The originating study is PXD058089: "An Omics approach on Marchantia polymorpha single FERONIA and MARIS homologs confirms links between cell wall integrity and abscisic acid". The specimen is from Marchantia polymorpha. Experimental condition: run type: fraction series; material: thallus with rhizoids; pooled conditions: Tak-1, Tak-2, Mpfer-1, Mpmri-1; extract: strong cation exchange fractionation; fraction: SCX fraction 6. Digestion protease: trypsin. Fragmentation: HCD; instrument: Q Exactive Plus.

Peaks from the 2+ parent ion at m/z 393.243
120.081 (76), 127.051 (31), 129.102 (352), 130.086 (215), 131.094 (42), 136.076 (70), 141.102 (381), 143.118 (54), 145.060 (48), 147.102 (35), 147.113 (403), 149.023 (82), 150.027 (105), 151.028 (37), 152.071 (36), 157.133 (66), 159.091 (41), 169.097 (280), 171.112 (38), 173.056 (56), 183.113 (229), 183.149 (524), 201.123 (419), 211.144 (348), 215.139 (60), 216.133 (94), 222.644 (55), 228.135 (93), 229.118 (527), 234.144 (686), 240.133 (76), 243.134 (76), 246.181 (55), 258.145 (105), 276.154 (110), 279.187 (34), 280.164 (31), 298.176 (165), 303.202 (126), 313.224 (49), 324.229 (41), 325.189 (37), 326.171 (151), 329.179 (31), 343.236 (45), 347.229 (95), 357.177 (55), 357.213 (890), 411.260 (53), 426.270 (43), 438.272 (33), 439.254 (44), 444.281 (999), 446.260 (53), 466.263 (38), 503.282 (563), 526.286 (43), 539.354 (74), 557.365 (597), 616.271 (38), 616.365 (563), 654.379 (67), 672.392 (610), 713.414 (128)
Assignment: LDLPLSK
P(correct): 0.60
Competing matches: LDLPISK, 0.35
Observed mass: 784.471 Da
Matched peaks for the leading candidate:
  129.10 y1-18
  130.09 y1-17
  147.11 y1
  183.15 int. LP-28
  201.12 a2
  211.14 int. LP
  216.13 y2-18
  222.64 y4^2
  229.12 b2
  234.14 y2
  279.19 y5^2
  280.16 int. PLS-18
  298.18 int. PLS
  324.23 int. LPL
  326.17 int. DLP
  347.23 y3
  411.26 a4
  426.27 y4-18
  439.25 b4
  444.28 y4
  539.35 y5-18
  557.37 y5
  654.38 y6-18
  672.39 y6